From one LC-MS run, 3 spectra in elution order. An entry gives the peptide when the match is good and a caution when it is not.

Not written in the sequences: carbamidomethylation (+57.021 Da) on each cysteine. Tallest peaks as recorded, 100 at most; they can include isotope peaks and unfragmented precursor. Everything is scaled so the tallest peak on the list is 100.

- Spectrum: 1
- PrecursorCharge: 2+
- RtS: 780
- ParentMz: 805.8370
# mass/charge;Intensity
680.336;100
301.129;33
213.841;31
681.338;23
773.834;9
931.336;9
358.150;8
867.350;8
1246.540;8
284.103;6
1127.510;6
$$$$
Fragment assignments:
680.336 y6+
301.129 b2+
681.338 y6+ 13C
773.834 prec-CH4SO++
931.336 b8+
358.150 b3+
1246.540 y12-CH4SO+
Likeliest peptide: YHGHSM[Oxidation]SDPGTSYR 0.60

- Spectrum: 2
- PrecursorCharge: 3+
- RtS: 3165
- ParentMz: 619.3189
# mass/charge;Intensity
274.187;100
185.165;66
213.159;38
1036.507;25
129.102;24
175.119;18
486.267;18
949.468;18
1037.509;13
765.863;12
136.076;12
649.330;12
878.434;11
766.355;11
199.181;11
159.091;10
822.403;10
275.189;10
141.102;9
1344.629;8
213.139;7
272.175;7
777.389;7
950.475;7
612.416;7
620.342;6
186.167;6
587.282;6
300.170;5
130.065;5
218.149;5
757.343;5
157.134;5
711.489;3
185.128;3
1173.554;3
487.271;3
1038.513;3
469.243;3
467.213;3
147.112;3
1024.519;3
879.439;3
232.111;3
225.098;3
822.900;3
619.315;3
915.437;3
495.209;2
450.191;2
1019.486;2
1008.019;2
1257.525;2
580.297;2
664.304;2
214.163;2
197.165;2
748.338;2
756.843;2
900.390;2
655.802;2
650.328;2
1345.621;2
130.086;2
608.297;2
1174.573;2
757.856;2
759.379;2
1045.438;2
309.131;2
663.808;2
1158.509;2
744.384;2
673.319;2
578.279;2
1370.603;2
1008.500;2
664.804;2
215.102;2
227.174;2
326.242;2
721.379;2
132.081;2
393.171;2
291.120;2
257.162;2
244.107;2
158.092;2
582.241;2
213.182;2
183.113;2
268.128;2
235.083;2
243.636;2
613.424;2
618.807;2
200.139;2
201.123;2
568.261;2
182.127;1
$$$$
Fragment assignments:
274.187 y2+
185.165 a2+
213.159 b2+
1036.507 y9+
175.119 y1+
486.267 y4+
949.468 y8+
1037.509 y9+ 13C
765.863 y13++
136.076 imm Y
649.330 y5+
878.434 y7+
199.181 internal II-CO
159.091 imm W
822.403 y14++
275.189 y2+ 13C
1344.629 y12+
272.175 internal IW-CO
777.389 y6+
950.475 y8+ 13C
186.167 a2+ 13C
587.282 y10++
300.170 internal IW
757.343 y13-NH3++
1173.554 y10+
487.271 y4+ 13C
1038.513 y9+ 13C2
469.243 y4-NH3+
879.439 y7+ 13C
225.098 internal HS
822.900 y14++ 13C
619.315 prec+++
495.209 internal WGNH
1019.486 y9-NH3+
664.304 y12-NH3++
214.163 b2+ 13C
756.843 y13-H2O++
650.328 y5+ 13C
1345.621 y12+ 13C
759.379 y6-H2O+
309.131 internal GNH
663.808 y12-H2O++
578.279 y10-H2O++
664.804 y12-NH3++ 13C
215.102 internal DV
227.174 internal II
326.242 b3+
257.162 y2-NH3+
244.107 internal WG
158.092 y1-NH3+
243.636 y4++
Likeliest peptide: VIIWGNHSATQYPDVR 0.99
Error: -1.5 ppm
Matched intensity: 75%
Backbone bonds with an ion: 12 of 15
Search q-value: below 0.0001

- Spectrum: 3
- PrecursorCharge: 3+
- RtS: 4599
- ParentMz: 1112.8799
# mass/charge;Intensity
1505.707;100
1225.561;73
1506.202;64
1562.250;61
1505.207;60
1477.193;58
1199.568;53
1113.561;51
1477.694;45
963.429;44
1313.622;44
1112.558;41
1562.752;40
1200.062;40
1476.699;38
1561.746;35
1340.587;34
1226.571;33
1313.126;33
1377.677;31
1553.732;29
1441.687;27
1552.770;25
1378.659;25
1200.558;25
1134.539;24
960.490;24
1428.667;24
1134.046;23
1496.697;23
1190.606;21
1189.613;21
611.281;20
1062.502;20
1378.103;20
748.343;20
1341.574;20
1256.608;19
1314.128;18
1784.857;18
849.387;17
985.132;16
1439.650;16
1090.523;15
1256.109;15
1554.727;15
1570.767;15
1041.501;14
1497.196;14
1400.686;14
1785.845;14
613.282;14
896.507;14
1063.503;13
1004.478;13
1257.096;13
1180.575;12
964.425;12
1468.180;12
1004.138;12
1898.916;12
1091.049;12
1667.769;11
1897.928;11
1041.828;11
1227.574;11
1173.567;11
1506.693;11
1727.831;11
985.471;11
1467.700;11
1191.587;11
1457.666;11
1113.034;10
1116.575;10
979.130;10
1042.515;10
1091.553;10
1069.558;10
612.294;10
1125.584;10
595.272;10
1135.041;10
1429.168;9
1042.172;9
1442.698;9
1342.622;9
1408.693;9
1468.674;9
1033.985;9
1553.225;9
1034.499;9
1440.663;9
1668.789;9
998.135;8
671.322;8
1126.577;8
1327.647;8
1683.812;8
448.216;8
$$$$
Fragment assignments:
1505.707 y26++ 13C
1225.561 y10+
1506.202 y26++ 13C2
1562.250 y27++ 13C
1505.207 y26++
1477.193 y25++ 13C
1199.568 y20++
1477.694 y25++ 13C2
963.429 y8+
1313.622 y22++ 13C
1562.752 y27++ 13C2
1200.062 y20++ 13C
1476.699 y25++
1561.746 y27++
1340.587 y11+
1226.571 y10+ 13C
1313.126 y22++
1553.732 y27-NH3++ 13C
1200.558 y20++ 13C2
1134.539 y19++ 13C
1134.046 y19++
1496.697 y26-NH3++
611.281 y5+
1062.502 y9+
748.343 y6+
1256.608 y21++ 13C
1314.128 y22++ 13C2
849.387 y7+
1439.650 y12+
1090.523 y18++
1256.109 y21++
1041.501 y27+++
1497.196 y26-NH3++ 13C
613.282 y10++
1063.503 y9+ 13C
964.425 y8+ 13C
1468.180 y25-NH3++
1667.769 y14+
1041.828 y27+++ 13C
1227.574 y10+ 13C2
1506.693 y26++ 13C3
1467.700 y25-H2O++
1042.515 y27+++ 13C3
1135.041 y19++ 13C2
1042.172 y27+++ 13C2
1468.674 y25-NH3++ 13C
1033.985 y17++
1553.225 y27-NH3++
1440.663 y12+ 13C
448.216 y4+
Likeliest peptide: TILGPTENIMSIQRDDLVDYVNTHYTGDR 0.99
Error: +2.6 ppm
Matched intensity: 64%
Backbone bonds with an ion: 19 of 28
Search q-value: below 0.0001

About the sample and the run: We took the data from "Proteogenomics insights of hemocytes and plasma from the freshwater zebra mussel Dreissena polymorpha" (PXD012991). Sample species: Dreissena polymorpha. Protease for the digest: trypsin. Spectra were acquired on Q Exactive.